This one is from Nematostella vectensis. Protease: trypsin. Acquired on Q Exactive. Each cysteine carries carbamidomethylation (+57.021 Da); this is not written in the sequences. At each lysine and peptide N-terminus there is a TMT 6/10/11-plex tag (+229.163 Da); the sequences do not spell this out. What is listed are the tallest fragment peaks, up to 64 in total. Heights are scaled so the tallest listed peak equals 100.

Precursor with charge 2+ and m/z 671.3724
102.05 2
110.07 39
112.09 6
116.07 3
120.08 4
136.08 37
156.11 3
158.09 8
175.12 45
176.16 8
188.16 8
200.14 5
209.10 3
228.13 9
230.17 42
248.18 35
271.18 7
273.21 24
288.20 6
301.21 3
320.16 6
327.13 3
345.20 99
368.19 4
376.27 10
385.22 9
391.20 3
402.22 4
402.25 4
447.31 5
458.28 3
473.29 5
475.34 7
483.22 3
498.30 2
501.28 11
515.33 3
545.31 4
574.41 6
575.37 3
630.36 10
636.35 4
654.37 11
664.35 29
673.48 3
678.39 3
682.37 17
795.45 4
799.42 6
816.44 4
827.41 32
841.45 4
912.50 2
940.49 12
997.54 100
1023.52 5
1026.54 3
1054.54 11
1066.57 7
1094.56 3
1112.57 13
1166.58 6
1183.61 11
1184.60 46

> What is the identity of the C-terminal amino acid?
Arginine, written R.

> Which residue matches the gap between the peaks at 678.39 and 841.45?
The match is tyrosine (Y): gap 163.06, residue mass 163.06.

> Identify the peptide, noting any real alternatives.
N[Deamidated]GVYYLNLR (prob. 0.99)

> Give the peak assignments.
175.12 is y1, 288.20 is y2, 402.25 is y3, 515.33 is y4, 678.39 is y5, 841.45 is y6, 997.54 is y8, 345.20 is b1, 402.22 is b2, 501.28 is b3, 664.35 is b4, 827.41 is b5, 940.49 is b6, 1054.54 is b7, 158.09 is y1-NH3, 271.18 is y2-NH3, 385.22 is y3-NH3, 498.30 is y4-NH3, 473.29 is a3, 636.35 is a4, 799.42 is a5, 912.50 is a6, 1026.54 is a7, 200.14 is int(LN-CO), 228.13 is int(LN), 320.16 is int(GVY), 327.13 is int(YY), 391.20 is int(YLN), 483.22 is int(GVYY), 112.09 is immonium R-NH3, 136.08 is immonium Y, 230.17 is tag ion

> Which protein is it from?
Fibrinogen C-terminal domain-containing protein (NEMVEDRAFT_v1g248548, A7T1U4), residues 392 to 400; number of other genes with the same peptide: 1.

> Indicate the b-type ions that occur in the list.
b1, b2, b3, b4, b5, b6 and b7.